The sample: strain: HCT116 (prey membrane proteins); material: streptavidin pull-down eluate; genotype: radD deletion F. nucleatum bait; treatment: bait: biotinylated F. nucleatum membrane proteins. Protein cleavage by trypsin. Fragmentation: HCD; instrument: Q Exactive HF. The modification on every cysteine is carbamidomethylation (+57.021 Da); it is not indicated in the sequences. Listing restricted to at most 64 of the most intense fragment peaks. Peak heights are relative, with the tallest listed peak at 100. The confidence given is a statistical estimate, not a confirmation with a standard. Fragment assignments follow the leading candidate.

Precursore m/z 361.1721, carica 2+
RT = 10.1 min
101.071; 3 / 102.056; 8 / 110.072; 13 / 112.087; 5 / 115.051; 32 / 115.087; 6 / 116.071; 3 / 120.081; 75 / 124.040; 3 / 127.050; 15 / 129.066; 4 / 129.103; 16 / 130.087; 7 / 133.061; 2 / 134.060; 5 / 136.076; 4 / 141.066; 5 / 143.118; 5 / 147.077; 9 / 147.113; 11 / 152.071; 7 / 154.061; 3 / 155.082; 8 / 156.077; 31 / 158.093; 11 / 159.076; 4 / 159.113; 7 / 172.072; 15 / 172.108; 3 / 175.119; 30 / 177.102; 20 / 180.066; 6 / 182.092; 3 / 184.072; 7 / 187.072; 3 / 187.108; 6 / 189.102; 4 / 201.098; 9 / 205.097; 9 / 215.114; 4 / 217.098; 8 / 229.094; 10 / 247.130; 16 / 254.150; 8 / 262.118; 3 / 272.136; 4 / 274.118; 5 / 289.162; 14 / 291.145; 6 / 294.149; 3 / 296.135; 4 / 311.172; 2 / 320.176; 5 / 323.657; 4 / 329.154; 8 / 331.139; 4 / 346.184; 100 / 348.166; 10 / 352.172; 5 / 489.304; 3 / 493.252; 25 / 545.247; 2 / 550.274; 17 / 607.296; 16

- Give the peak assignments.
  346.184 y4, 120.081 imm. F, 115.051 b2, 175.119 y1, 493.252 y5, 177.102 int. GF-CO, 550.274 y6, 607.296 y7, 247.130 y5++, 172.072 b3, 289.162 y3, 158.093 y1-NH3, 229.094 b4, 201.098 a4, 205.097 int. GF, 329.154 y4-NH3, 112.087 imm. R-NH3, 215.114 y2-NH3, 272.136 y3-NH3, 154.061 b3-H2O, 262.118 int. GGF

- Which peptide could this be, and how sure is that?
  GGGGFGGGR (near certain)

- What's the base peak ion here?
  The peak at m/z 346.184 is y4: the last 4 residues (GGGR), charge 1+.

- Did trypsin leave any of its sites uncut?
  Count: 0.